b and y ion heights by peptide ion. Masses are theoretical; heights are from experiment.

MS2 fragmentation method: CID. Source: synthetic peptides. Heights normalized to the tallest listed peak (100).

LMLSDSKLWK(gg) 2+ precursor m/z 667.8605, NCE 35
	245.132 = 40 = b2
	261.156 = 63 = y1
	358.216 = 18 = b3
	388.205 = 7 = b7++
	445.248 = 16 = b4
	445.740 = 17 = y6++
	447.235 = 33 = y2
	489.256 = 28 = y7++
	537.786 = 19 = b9++
	545.798 = 100 = y8++
	560.319 = 32 = y3
	611.318 = 70 = y9++
	647.307 = 31 = b6
	688.414 = 22 = y4
	775.446 = 47 = y5
	888.486 = 39 = b8
	890.473 = 38 = y6
	977.505 = 87 = y7
	1074.565 = 60 = b9
	1090.589 = 72 = y8

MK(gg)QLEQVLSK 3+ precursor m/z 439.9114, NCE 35
	147.113 = 5 = y1
	223.652 = 2 = y4++
	234.145 = 22 = y2
	251.626 = 2 = b3++
	287.682 = 12 = y5++
	308.168 = 17 = b4++
	347.229 = 45 = y3
	352.203 = 4 = y6++
	372.689 = 67 = b5++
	374.186 = 11 = b2
	408.745 = 9 = y7++
	446.297 = 35 = y4
	472.774 = 16 = y8++
	486.253 = 41 = b7++
	502.244 = 14 = b3
	542.795 = 20 = b8++
	574.356 = 100 = y5
	586.311 = 11 = b9++
	593.843 = 12 = y9++
	615.328 = 21 = b4
	703.398 = 14 = y6
	744.371 = 12 = b5
	816.483 = 2 = y7
	872.429 = 5 = b6
	971.498 = 1 = b7

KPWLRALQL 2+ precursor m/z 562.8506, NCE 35
	226.155 = 20 = b2
	260.160 = 9 = y2
	412.234 = 4 = b3
	433.274 = 35 = b7++
	450.277 = 4 = y7++
	497.303 = 100 = b8++
	498.803 = 98 = y8++
	525.318 = 4 = b4
	600.383 = 13 = y5
	681.419 = 7 = b5
	713.467 = 33 = y6
	752.457 = 4 = b6
	865.541 = 24 = b7
	899.546 = 61 = y7
	996.599 = 93 = y8